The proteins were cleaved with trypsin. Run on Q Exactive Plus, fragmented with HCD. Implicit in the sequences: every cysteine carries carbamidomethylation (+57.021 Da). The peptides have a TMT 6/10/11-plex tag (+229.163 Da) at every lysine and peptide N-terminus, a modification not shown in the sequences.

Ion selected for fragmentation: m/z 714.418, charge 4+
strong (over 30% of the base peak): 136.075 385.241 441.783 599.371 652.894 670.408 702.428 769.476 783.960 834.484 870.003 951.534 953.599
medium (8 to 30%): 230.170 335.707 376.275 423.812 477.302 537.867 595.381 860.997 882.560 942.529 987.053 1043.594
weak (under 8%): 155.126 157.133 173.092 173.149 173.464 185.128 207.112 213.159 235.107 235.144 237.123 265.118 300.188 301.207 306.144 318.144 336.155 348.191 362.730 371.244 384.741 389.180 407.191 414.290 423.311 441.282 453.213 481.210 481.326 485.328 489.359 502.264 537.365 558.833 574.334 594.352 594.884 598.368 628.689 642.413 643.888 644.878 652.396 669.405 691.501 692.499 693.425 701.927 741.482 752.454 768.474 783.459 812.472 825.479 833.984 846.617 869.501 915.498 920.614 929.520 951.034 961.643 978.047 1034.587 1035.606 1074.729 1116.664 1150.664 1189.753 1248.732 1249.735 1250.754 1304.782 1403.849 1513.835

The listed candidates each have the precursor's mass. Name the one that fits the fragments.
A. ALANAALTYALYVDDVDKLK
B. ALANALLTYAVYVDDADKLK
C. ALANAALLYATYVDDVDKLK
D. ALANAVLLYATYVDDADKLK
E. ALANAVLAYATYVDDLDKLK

E fits best. Count of matched b and y ions: 11 for A, 13 for B, 11 for C, 15 for D and 29 for E.

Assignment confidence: 99%
Annotation:
b5: 670.408
b6: 769.476
y10^2: 834.484
y8^2: 702.428
y11^2: 870.003
y9^2: 783.960
b4: 599.371
y12^2: 951.534
immonium Y: 136.075
y7^2: 652.894
b8: 953.599
y3^2: 423.812
y6^2: 595.381
y5^2: 537.867
y13^2: 987.053
b7: 882.560
y1: 376.275
y11-18^2: 860.997
cleaved tag: 230.170
y14^2: 1043.594
y12-18^2: 942.529
int AY: 235.107
y13-18^2: 978.047
b3: 485.328
int AY-28: 207.112
int YAT-18: 318.144
y2: 489.359
y3: 846.617
y4^2: 481.326
a5: 642.413
y7: 1304.782
int TY-28: 237.123
b2: 414.290
int YAT: 336.155
a6: 741.482
y10-18^2: 825.479
b5-18: 652.396
y4: 961.643
int TY: 265.118
y14-18^2: 1034.587
int LAY: 348.191
int LA: 185.128
y5: 1074.729
y8: 1403.849
y6: 1189.753
b9: 1116.664
int AYA: 306.144
b1: 301.207
int LA-28: 157.133
int AYAT: 407.191
int AT: 173.092
int VL: 213.159
b6-17: 752.454
y7-18^2: 643.888
y8-18^2: 693.425